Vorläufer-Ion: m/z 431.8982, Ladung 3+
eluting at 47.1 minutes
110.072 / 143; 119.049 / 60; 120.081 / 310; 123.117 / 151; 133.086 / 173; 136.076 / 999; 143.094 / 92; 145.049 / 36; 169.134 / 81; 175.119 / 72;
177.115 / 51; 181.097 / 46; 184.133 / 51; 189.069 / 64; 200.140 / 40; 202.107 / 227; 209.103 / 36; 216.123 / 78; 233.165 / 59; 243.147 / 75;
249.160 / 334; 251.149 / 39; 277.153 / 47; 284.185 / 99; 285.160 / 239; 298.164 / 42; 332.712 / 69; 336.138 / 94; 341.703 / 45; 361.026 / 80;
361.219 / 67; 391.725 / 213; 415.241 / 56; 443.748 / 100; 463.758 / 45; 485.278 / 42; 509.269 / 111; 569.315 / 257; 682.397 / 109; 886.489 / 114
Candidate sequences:
- YLMGFLHAVSR [0.99]
Modified residues: none
Elemental formula: C60H92N16O14S
Explained intensity: 64%
Bond coverage: 7 of 10
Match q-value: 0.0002
Order taken from the database: Y1-L2, H7-A8, V9-S10
Peak labels:
175.119: y1
361.219: y3
569.315: y5
285.160: y5 2+
682.397: y6
341.703: y6 2+
415.241: y7 2+
886.489: y8
443.748: y8 2+
509.269: y9 2+
277.153: b2
249.160: a2
189.069: int MG
209.103: int HA
251.149: int LH
336.138: int MGF
110.072: imm. H
120.081: imm. F
136.076: imm. Y

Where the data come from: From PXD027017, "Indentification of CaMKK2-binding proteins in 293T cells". The biological source of the sample is Homo sapiens. Sample conditions: strain: HEK293T; material: cells; genotype: Flag empty vector; treatment: pull-down control (Flag empty vector); extract: anti-Flag immunoprecipitate. Protein digestion was performed with trypsin. The fragmentation method was HCD, and the measurements were made on Q Exactive.